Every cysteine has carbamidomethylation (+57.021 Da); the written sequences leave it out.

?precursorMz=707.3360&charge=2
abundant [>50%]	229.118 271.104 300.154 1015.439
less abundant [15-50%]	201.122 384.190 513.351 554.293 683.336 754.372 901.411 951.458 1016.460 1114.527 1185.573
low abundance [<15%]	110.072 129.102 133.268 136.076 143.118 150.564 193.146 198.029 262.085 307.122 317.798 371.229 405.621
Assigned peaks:
- imm. H, 110.072
- a2, 201.122
- b2, 229.118
- int NM[Oxidation], 262.085
- y2, 271.104
- b3, 300.154
- y3, 384.190
- y5, 554.293
- y6, 683.336
- y7, 754.372
- y8, 901.411
- y9-CH4SO, 951.458
- y9, 1015.439
- y10, 1114.527
- y11, 1185.573
Putative peptide: VEAVNM[Oxidation]AEGIIHD
Conf.: 0.99
Mods: oxidation on M6; Molecular formula: C59H96N16O22S; Monoisotopic mass: 1412.6606 Da; Backbone bonds with an ion: 9 of 12; From protein: Stress-70 protein, mitochondrial (HSPA9, P38646); Protein positions: 579-591; Organism: Homo sapiens; Measured neutral mass: 1412.657 Da; Order taken from the database: V1-E2, G9-I10, H12-D13

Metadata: The analysed material came from Homo sapiens. Fragmentation was carried out by HCD.